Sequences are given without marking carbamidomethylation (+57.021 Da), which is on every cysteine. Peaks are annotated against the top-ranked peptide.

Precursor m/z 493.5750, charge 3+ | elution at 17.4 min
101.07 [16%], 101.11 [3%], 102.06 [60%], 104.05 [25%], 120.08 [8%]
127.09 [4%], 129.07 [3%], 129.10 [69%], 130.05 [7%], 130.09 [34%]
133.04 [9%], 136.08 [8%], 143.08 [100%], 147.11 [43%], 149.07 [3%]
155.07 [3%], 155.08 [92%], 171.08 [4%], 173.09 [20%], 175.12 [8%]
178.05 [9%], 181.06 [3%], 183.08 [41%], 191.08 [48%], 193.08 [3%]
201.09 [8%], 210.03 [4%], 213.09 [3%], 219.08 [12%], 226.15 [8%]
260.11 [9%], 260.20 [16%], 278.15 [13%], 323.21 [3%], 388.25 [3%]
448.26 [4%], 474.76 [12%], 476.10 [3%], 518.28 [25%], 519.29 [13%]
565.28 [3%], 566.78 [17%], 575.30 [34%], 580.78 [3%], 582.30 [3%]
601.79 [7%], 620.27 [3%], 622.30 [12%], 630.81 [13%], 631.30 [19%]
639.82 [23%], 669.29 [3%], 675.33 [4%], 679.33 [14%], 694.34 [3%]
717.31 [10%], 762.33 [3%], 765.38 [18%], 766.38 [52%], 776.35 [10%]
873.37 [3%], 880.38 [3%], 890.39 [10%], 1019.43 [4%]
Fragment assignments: {"147.11": "y1+", "260.20": "y2+", "388.25": "y3+", "519.29": "y4+", "679.33": "y5+", "474.76": "y7++", "518.28": "y8++", "575.30": "y9++", "639.82": "y10++", "675.33": "y11++", "201.09": "b2+", "129.10": "y1-H2O+", "130.09": "y1-NH3+", "566.78": "y9-NH3++", "630.81": "y10-H2O++", "631.30": "y10-NH3++", "183.08": "b2-H2O+", "669.29": "b6-H2O+", "102.06": "a1+", "173.09": "a2+", "260.11": "internal MQ", "101.07": "immonium Q", "101.11": "immonium K", "104.05": "immonium M", "133.04": "immonium C(cam)"}
Peptide call: EAENSRLCMQIK
Match confidence: 0.99
Precursor mass error: +1.0 ppm
Matched intensity: 52%
Protein match: Outer dense fiber protein 2 (ODF2, Q5BJF6)
Protein's organism: Homo sapiens

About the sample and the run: Source species: Homo sapiens. The sample: material: ejaculated spermatozoa. Enzyme: trypsin. Fragmentation technique: HCD.